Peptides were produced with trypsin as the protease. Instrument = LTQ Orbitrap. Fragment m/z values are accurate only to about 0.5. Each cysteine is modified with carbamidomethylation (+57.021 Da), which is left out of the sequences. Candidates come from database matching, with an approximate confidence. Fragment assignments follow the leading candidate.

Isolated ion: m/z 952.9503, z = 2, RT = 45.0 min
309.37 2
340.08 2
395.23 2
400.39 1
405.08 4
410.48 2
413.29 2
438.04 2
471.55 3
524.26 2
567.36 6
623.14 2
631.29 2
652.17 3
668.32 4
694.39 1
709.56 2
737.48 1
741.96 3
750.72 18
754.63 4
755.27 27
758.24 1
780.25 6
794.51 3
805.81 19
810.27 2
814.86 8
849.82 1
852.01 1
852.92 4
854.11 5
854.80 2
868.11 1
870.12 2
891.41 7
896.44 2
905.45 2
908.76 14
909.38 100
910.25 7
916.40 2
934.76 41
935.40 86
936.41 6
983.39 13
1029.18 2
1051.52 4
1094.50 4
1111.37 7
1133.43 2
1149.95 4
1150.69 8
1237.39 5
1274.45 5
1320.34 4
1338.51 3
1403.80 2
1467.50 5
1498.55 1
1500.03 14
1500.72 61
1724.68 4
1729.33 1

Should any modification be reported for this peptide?
Yes, the following: a heavy SILAC label on R15.

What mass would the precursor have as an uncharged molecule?
The m/z less the proton mass (1.00728), all multiplied by 2, is 1903.886 Da.

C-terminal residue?
Arginine [R].

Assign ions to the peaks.
y(3) = 438.04, y(4) = 567.36, y(5) = 668.32, y(6) = 755.27, y(8) = 983.39, y(9) = 1111.37, y(10) = 1274.45, y(12) = 1500.72, y(12)(2+) = 750.72, y(13)(2+) = 814.86, b(3) = 405.08, b(5) = 631.29, b(6) = 794.51, b(8) = 1051.52, b(9) = 1150.69, b(10) = 1237.39, b(11) = 1338.51, b(12) = 1467.50, b(14) = 1724.68, y(9)-17 = 1094.50, y(13)-18(2+) = 805.81, b(7)-17 = 905.45, b(9)-17 = 1133.43, b(11)-18 = 1320.34

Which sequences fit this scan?
LYQPEYQEVSTEEQR[Label:13C(6)] [confident, 99%]

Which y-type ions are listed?
y3, y4, y5, y6, y8, y9, y10, y12 and y13.